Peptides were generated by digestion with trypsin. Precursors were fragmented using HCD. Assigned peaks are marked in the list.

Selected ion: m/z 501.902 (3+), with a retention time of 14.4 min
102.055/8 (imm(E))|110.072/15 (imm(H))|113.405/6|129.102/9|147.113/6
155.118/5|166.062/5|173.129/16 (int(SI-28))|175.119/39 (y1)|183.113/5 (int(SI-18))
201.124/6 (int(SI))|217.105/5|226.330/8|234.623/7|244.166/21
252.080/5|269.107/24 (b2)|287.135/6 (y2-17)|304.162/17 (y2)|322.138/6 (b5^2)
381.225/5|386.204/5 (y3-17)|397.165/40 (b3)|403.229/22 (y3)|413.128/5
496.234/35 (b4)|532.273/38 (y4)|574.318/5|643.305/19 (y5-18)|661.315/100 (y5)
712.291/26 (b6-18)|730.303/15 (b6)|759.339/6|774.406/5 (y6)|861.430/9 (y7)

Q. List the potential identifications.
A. {"MHQVM(+15.99)SIEEVER": 0.99}

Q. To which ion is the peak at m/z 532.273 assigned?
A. The peak at m/z 532.273 comes from y4, that is, the last 4 residues (EVER), charge 1+.